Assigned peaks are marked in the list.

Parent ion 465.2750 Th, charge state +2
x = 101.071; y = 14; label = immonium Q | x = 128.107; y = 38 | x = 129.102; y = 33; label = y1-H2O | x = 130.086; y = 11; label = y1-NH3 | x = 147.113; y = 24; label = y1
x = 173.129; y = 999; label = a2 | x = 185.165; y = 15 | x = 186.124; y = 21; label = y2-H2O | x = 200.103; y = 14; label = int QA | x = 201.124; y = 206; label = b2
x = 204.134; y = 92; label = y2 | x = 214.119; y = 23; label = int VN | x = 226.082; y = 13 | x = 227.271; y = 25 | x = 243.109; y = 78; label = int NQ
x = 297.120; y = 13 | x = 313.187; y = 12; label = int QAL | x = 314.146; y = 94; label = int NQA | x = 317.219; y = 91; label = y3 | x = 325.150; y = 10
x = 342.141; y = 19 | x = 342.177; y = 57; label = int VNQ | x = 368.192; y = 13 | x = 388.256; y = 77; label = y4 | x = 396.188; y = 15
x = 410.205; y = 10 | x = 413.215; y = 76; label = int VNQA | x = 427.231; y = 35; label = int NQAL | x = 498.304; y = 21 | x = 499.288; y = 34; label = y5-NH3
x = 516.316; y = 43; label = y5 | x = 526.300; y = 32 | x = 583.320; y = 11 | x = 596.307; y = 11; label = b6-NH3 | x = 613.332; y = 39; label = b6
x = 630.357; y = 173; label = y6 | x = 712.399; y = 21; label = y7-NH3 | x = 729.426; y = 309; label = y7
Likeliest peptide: SIVNQALGK
Certainty: 99%
Close rivals: nothing close
Modifications: none
Elemental formula: C40H72N12O13
Precursor error: +1.4 ppm
Neutral mass: 928.535 Da
Termini: one end was not made by the enzyme
Residues the ladder does not order: S1-I2

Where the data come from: The protease here was trypsin. Which fragmentation method? HCD.